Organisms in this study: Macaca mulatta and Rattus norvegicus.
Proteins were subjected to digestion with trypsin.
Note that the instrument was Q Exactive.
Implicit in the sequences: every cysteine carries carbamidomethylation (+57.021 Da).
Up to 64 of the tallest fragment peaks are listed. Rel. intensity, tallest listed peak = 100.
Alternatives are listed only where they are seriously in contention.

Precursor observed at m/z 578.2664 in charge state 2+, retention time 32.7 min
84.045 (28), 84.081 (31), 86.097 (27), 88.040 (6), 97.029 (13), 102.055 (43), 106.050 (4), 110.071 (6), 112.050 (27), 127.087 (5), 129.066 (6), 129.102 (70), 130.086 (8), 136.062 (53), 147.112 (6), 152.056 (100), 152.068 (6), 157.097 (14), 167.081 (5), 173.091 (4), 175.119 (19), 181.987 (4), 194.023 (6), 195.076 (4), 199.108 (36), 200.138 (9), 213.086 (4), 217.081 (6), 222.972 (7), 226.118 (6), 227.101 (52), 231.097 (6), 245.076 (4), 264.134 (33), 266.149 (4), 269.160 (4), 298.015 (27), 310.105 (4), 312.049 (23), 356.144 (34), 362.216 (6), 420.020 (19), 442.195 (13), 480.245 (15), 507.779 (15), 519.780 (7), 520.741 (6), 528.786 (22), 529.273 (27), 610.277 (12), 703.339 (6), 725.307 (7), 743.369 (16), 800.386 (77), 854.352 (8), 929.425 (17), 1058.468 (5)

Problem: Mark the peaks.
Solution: immonium E-H2O = 84.045, immonium E = 102.055, y1 = 175.119, a2 = 199.108, b2 = 227.101, b3 = 356.144, internal-SPQE = 442.195, y9-H2O²⁺ = 520.741, y4 = 529.273, y6 = 703.339, y7 = 800.386, y8 = 929.425, y9 = 1058.468

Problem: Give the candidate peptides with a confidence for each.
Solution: PEEPSSPQER (almost certain, 99%)

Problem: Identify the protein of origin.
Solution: Microtubule-associated protein 2 (Map2, P15146, Rattus norvegicus), residues 652 to 661 (shared; other genes: 2).